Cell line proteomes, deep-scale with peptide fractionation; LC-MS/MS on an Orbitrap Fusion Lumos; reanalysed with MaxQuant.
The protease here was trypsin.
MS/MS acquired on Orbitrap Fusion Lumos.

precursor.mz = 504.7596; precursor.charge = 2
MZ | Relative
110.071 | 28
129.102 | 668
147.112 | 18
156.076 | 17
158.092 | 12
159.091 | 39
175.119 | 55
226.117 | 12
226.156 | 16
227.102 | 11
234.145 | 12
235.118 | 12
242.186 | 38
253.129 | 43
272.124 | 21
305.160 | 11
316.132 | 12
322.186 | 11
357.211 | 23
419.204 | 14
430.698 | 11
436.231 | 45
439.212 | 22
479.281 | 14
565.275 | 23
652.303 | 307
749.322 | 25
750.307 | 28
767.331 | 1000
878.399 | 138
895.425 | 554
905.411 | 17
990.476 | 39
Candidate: IKDSENFR
P(correct): 99%
Precursor mass error: +1.0 ppm
Bonds covered: 7 of 7
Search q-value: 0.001
Observed mass: 1007.505 Da
Order not shown by the fragments: none
Interpreted peaks: y1-NH3+ = 158.09; y1+ = 175.12; b2+ = 242.19; y2-NH3+ = 305.16; y2+ = 322.19; b3+ = 357.21; y3-NH3+ = 419.20; y3+ = 436.23; y7-H2O++ = 439.21; y4+ = 565.28; y5+ = 652.30; y6-H2O+ = 749.32; y6-NH3+ = 750.31; y6+ = 767.33; y7-NH3+ = 878.40; y7+ = 895.43